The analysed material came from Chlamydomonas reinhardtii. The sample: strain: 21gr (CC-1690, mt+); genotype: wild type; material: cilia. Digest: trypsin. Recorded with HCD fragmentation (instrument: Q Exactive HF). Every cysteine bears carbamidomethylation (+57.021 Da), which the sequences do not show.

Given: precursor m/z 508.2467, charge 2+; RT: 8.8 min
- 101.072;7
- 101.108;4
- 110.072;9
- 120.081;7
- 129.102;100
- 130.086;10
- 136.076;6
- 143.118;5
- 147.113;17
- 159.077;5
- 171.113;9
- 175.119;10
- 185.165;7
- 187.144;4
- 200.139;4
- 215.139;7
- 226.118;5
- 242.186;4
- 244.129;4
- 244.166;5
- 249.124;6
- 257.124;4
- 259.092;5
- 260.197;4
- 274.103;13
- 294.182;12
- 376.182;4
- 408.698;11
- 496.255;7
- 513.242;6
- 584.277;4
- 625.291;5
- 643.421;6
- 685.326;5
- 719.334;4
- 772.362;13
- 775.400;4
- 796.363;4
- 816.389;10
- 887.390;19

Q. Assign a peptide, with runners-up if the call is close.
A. {"KDFESAYR": 0.99}

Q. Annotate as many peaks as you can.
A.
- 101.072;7 unassigned
- 101.108;4 a1
- 110.072;9 unassigned
- 120.081;7 imm F
- 129.102;100 unassigned
- 130.086;10 unassigned
- 136.076;6 imm Y
- 143.118;5 unassigned
- 147.113;17 unassigned
- 159.077;5 unassigned
- 171.113;9 unassigned
- 175.119;10 y1
- 185.165;7 unassigned
- 187.144;4 unassigned
- 200.139;4 unassigned
- 215.139;7 unassigned
- 226.118;5 b2-H2O
- 242.186;4 unassigned
- 244.129;4 b2
- 244.166;5 unassigned
- 249.124;6 unassigned
- 257.124;4 unassigned
- 259.092;5 unassigned
- 260.197;4 unassigned
- 274.103;13 unassigned
- 294.182;12 unassigned
- 376.182;4 unassigned
- 408.698;11 unassigned
- 496.255;7 y4
- 513.242;6 unassigned
- 584.277;4 unassigned
- 625.291;5 y5
- 643.421;6 unassigned
- 685.326;5 unassigned
- 719.334;4 unassigned
- 772.362;13 y6
- 775.400;4 unassigned
- 796.363;4 unassigned
- 816.389;10 unassigned
- 887.390;19 y7
Apparently also in the isolation window: LKEELVQTAHNDK (3+), giving 147.113 (y1), 242.186 (b2), 376.182 (y3), 513.242 (y4), 584.277 (y5), 685.326 (y6)